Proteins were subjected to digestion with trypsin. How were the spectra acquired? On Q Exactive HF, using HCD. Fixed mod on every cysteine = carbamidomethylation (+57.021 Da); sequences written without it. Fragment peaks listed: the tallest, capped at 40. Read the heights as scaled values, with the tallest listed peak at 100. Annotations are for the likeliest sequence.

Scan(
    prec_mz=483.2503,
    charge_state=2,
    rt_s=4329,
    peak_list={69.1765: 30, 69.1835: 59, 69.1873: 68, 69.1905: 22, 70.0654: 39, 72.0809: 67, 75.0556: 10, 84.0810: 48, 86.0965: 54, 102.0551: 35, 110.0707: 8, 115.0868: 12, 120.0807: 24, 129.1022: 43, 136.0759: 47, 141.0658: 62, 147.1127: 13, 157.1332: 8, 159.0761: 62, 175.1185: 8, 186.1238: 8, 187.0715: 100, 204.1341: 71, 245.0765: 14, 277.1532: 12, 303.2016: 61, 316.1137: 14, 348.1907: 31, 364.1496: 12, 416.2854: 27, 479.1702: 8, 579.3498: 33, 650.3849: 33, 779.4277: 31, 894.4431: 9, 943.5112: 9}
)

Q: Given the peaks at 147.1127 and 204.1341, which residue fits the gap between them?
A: The difference is 57.0214, which corresponds to glycine (G), residue mass 57.0215.

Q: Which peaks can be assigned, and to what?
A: 72.0809 -> V immonium, 84.0810 -> K-NH3 immonium, 86.0965 -> L/I immonium, 102.0551 -> E immonium, 129.1022 -> y1-H2O, 136.0759 -> Y immonium, 147.1127 -> y1, 159.0761 -> a2, 186.1238 -> y2-H2O, 187.0715 -> b2, 204.1341 -> y2, 245.0765 -> internal DE, 277.1532 -> internal YL, 303.2016 -> y3, 316.1137 -> b3, 348.1907 -> internal AYL, 364.1496 -> internal EAY, 416.2854 -> y4, 579.3498 -> y5, 650.3849 -> y6, 779.4277 -> y7

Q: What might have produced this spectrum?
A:
1) ADEAYLVGK (99%)

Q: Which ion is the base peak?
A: The signal at m/z 187.0715 corresponds to b2, namely the first 2 residues (AD), charge 1+.

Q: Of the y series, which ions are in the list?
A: y1, y2, y3, y4, y5, y6 and y7.

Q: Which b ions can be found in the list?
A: b2 and b3.

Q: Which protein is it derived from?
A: Pyruvate carboxylase 1 (pyc-1, O17732), residues 75 to 83.